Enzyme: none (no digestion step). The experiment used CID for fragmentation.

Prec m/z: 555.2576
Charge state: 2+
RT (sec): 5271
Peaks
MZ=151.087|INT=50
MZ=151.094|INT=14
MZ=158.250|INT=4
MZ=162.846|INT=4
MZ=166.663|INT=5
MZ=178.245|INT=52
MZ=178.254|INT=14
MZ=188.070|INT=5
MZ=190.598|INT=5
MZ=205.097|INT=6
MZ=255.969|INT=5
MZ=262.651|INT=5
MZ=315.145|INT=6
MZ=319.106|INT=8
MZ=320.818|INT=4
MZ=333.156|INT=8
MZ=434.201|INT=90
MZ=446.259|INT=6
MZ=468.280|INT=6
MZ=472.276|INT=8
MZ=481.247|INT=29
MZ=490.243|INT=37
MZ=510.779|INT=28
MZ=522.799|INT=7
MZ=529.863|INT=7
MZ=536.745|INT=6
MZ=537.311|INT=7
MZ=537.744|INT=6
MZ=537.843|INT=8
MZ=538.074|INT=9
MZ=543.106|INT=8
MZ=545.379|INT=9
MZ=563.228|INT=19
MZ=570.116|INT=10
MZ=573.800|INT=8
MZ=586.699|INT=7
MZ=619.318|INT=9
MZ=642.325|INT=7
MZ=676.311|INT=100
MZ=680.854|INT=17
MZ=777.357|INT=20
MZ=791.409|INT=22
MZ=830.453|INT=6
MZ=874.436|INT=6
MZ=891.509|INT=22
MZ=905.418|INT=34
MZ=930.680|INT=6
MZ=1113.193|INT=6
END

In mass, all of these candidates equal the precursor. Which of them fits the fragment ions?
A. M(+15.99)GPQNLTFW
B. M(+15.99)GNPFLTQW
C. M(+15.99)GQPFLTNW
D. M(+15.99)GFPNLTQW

B fits best. Matched b and y ions per candidate: 2 for A, 9 for B, 2 for C and 7 for D.

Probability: 99%
Peak labels: 676.311 b6, 434.201 y3, 905.418 b8, 791.409 y6, 777.357 b7, 563.228 b5, 333.156 y2, 319.106 b3, 205.097 y1, 315.145 y2-H2O